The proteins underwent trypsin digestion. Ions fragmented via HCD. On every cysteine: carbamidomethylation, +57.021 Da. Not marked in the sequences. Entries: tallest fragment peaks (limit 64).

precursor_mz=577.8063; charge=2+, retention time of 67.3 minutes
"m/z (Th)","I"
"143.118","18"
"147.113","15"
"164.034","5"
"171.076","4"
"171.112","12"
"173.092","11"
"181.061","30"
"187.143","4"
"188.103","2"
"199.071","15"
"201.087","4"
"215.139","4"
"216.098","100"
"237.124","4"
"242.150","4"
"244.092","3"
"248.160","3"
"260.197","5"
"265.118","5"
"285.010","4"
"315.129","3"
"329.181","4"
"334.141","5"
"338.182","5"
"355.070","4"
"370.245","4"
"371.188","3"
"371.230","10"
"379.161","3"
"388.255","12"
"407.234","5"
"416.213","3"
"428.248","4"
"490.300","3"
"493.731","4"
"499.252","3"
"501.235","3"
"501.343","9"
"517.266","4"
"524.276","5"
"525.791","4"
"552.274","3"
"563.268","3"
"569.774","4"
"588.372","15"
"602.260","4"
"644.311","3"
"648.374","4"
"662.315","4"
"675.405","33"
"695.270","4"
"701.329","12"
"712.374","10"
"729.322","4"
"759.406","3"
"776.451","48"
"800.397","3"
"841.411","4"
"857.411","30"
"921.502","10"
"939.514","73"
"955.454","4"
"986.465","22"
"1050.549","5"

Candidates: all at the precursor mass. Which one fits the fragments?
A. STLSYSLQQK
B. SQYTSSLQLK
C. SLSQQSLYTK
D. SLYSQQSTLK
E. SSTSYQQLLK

B

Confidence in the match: 99%
Marked peaks:
y1	147.113
a2	188.103
b2-NH3	199.071
b2	216.098
YT-CO internal	237.124
LQ internal	242.150
y2	260.197
YT internal	265.118
SLQ internal	329.181
y3-H2O	370.245
y3-NH3	371.230
b3	379.161
y3	388.255
SSLQ internal	416.213
y4	501.343
y5	588.372
y6	675.405
y7	776.451
y8-H2O	921.502
y8	939.514
y9-NH3	1050.549
Probably co-isolated: AENEGTFM[Oxidation]LK, 2+, precursor 578.27. Ions: b2 201.087, b3 315.129, y3 407.234, y6 712.374, y7 841.411, y8 955.454